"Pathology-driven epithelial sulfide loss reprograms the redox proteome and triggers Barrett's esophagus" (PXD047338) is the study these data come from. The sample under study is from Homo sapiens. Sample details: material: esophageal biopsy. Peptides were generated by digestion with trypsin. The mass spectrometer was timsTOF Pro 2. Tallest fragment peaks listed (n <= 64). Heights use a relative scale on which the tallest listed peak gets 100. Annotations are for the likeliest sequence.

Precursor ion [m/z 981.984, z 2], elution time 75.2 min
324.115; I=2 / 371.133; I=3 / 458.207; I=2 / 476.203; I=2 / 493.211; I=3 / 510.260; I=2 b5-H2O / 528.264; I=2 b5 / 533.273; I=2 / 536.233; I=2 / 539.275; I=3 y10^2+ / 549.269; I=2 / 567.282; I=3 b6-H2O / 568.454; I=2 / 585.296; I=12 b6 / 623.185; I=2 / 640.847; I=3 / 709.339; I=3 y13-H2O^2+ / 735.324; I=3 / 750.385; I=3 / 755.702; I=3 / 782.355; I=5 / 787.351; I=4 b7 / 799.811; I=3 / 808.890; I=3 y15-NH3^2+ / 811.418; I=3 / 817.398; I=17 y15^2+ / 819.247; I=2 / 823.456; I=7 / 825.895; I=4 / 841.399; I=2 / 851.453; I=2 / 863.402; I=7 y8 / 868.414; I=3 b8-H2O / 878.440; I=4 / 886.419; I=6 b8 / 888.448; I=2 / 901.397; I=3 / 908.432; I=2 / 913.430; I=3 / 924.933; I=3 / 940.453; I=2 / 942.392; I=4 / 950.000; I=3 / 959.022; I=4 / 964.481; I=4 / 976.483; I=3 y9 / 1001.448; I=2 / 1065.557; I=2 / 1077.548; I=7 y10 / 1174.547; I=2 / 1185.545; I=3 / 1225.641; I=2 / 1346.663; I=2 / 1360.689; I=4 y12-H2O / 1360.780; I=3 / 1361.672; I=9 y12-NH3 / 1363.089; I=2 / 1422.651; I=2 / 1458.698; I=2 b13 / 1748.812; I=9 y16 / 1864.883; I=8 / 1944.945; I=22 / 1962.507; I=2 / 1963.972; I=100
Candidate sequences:
  LTDPTGW[+15.9949]VTIDENTGSIK, fairly confident
Share of listed intensity explained: 28%; Cleavages seen: 9 of 17; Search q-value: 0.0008; Protein: Desmocollin-2 (DSC2, Q02487); Protein positions: 511-528; Protein's organism: Homo sapiens; Order not fixed by the main ion series: L1-T2, P4-T5, D11-N13, T14-K18